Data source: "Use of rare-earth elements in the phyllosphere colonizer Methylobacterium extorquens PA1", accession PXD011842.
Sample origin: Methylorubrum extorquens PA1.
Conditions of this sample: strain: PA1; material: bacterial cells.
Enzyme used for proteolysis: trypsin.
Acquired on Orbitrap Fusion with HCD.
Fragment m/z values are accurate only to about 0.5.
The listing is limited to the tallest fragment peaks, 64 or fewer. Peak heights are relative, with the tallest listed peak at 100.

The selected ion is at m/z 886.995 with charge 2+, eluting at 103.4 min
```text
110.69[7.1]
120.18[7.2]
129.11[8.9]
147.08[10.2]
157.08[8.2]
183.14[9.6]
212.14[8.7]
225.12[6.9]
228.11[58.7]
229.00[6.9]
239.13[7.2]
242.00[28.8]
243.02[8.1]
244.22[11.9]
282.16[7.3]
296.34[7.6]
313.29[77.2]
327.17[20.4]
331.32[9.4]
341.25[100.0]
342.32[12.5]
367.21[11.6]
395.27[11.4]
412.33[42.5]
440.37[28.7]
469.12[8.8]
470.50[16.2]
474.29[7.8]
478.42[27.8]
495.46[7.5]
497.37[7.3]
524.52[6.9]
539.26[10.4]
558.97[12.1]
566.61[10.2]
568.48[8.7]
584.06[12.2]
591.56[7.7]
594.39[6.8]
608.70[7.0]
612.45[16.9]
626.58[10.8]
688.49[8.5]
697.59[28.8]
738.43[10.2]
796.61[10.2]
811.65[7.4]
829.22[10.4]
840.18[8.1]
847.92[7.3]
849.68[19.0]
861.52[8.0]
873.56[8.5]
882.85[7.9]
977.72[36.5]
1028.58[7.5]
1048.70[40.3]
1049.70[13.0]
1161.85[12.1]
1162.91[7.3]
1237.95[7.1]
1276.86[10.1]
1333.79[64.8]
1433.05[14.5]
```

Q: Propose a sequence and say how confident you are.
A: VGALVGDLAGAEEIFALK
Reliability: near certain
Competing matches: none close

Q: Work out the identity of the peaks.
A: 147.08 = y1 | 331.32 = y3 | 478.42 = y4 | 591.56 = y5 | 849.68 = y7 | 977.72 = y9 | 1048.70 = y10 | 1161.85 = y11 | 1276.86 = y12 | 1333.79 = y13 | 1433.05 = y14 | 157.08 = b2 | 228.11 = b3 | 341.25 = b4 | 440.37 = b5 | 497.37 = b6 | 612.45 = b7 | 796.61 = b9 | 594.39 = b7-H2O | 412.33 = a5 | 697.59 = a8 | 129.11 = a2 or y1-H2O | 313.29 = y3-H2O or a4 | 120.18 = imm(F) | 1049.70 = y10 iso1 | 1162.91 = y11 iso1

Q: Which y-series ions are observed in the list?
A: y1, y3, y4, y5, y7, y9, y10, y11, y12, y13 and y14.

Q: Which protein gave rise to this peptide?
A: NADH-quinone oxidoreductase (KEC54_06145, A0AAX3WHX7), residues 315 to 332 (other genes whose proteins hold it: 1).